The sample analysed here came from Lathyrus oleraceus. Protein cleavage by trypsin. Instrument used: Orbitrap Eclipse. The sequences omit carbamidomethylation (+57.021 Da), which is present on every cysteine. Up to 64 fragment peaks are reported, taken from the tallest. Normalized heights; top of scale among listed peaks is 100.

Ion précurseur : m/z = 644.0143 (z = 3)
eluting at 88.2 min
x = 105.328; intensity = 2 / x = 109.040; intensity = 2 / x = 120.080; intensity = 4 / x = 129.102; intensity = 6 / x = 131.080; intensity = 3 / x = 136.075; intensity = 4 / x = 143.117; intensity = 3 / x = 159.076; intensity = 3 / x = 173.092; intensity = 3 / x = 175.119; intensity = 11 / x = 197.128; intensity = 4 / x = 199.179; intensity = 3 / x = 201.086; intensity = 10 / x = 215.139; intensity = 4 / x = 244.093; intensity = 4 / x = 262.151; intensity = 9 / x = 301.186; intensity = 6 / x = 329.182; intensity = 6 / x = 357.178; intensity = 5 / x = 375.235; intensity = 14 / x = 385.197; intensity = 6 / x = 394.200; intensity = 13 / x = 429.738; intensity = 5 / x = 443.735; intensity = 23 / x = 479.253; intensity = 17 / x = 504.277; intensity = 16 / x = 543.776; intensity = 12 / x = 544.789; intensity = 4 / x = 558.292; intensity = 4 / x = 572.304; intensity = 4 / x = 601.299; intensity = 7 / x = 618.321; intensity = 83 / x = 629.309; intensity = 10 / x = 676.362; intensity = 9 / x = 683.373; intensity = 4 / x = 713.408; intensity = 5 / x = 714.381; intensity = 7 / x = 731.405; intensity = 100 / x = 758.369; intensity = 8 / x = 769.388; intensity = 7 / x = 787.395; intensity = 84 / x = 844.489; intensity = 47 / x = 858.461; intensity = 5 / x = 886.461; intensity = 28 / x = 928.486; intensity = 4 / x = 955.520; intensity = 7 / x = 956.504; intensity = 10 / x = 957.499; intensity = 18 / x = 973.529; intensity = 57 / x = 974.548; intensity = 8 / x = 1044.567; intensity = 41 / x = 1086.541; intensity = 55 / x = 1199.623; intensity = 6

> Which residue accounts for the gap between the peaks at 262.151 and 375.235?
gap=113.084; residue=leucine or isoleucine (L/I); residue mass=113.084

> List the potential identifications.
{"ASGLKDSQVAEILNEISR": "99%"}

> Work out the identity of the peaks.
a2	131.080
b2	159.076
internal AE-CO	173.092
y1	175.119
internal AE	201.086
internal NE	244.093
y2	262.151
a4	301.186
b4	329.182
internal LNE	357.178
y3	375.235
b8-H2O++	385.197
b8++	394.200
b9++	443.735
b10++	479.253
y4	504.277
b11++	543.776
b6	572.304
y5-NH3	601.299
y5	618.321
y6-NH3	714.381
y6	731.405
b8-H2O	769.388
b8	787.395
y7	844.489
a9	858.461
b9	886.461
y8-H2O	955.520
y8-NH3	956.504
b10	957.499
y8	973.529
y9	1044.567
b11	1086.541
b12	1199.623

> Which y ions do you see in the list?
y1, y2, y3, y4, y5, y6, y7, y8 and y9.